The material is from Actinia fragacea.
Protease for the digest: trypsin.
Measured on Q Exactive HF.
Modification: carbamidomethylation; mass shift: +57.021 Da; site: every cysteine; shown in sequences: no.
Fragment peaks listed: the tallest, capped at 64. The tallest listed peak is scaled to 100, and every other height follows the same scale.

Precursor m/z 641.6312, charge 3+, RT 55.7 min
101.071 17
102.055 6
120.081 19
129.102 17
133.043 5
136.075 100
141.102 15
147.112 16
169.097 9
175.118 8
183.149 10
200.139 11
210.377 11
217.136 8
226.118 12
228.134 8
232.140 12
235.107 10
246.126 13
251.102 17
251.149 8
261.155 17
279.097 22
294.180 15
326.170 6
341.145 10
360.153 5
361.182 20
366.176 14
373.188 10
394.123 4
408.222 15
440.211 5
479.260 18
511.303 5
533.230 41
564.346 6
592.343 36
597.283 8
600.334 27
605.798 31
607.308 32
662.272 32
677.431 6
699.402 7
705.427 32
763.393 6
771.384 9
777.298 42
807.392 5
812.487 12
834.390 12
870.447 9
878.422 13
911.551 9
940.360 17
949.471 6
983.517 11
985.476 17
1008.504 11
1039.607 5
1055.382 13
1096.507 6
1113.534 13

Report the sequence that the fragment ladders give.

The 3+ precursor at m/z 641.6312 corresponds to a neutral mass of 1921.872 Da.

y ladder from the C-terminus, baseline water + proton = 19.018:
y1 175.118: +156.100 = R
y2 232.140: +57.022 = G
y3 361.182: +129.042 = E
y5 533.230: +172.048 = maybe D + G; order not shown
y6 662.272: +129.042 = E
y7 777.298: +115.026 = D
y8 940.360: +163.062 = Y
y9 1055.382: +115.022 = D
MH+ exceeds the last y ion by 867.50, corresponding to a gap of unknown composition

For the b series, read from the N-terminus and start from a proton (1.007):
b2 251.149: +250.142 = maybe H + L/I; order not shown
b3 366.176: +115.027 = D
b4 479.260: +113.084 = L/I
b5 592.343: +113.083 = L/I
b6 705.427: +113.084 = L/I
b8 983.517: +278.090 = maybe D + Y, or F + M, or M + M(+15.99); order not shown

b 705.427 plus y 1055.382 differs from the neutral mass plus two protons by 163.08 = Y

Sequence with mass gaps: (250.142 Da)DLLLYDYDE(172.048 Da)EGR. Each L may be isoleucine.

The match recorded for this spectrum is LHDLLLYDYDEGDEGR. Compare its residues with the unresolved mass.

LH accounts for the 250.142 gap (calc. 250.143).
GD accounts for the 172.048 gap (calc. 172.048).
Calculated mass 1921.869 Da; observed 1921.872 Da.

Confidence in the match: 0.99
Fragment ions:
mz,ion
102.055,immonium E
136.075,immonium Y
175.118,y(1)
232.140,y(2)
251.102,int(YD-CO)
251.149,b(2)
279.097,int(YD)
361.182,y(3)
366.176,b(3)
394.123,int(DYD)
479.260,b(4)
533.230,y(5)
564.346,a(5)
592.343,b(5)
662.272,y(6)
677.431,a(6)
705.427,b(6)
777.298,y(7)
940.360,y(8)
983.517,b(8)
1055.382,y(9)
Another precursor seems to contribute: MLQVLVPQVEK/2 at m/z 642.37, with y(1) 147.112, b(3) 373.188, y(5) 600.334, y(6) 699.402, y(7) 812.487, y(8) 911.551, y(9) 1039.607